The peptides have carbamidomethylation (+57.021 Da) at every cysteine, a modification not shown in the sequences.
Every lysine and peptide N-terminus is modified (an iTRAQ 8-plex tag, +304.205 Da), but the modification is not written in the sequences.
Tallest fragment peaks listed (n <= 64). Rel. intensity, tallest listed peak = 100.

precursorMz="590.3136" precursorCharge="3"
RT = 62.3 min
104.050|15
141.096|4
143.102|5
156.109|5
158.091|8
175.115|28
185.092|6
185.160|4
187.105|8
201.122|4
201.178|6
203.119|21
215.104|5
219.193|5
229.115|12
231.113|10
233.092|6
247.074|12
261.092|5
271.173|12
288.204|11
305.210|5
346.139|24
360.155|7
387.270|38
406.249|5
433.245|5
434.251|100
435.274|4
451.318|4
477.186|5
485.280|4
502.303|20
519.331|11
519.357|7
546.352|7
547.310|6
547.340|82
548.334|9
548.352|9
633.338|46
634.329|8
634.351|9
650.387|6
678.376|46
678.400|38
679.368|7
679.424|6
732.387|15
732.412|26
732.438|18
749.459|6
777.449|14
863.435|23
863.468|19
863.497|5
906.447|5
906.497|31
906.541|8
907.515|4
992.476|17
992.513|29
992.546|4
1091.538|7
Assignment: EIMVEMVMDVLR (99%)
PTMs: only the fixed ones
Theoretical neutral mass: 1767.9240 Da
Error: -2.8 ppm
Backbone bonds with an ion: 10 of 11
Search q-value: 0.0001
Observed mass: 1767.919 Da
Residues the ladder does not order: L11-R12
Fragment annotation: b(1) (434.251), b(2) (547.340), b(3) (678.376), y(5) (633.338), y(3) (387.270), b(5) (906.497), y(6) (732.412), y(7) (863.435), y(4) (502.303), y(8) (992.476), b(4) (777.449), int(MD) (247.074), y(2)-NH3 (271.173), y(2) (288.204), y(1)-NH3 (158.091), int(MVE) (360.155), y(9) (1091.538), a(3) (650.387), cleaved tag (305.210), int(DV) (215.104), int(EM) (261.092), y(4)-NH3 (485.280)

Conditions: Sample origin: Arachis hypogaea. Proteolytic enzyme: trypsin. Recorded on TripleTOF 5600.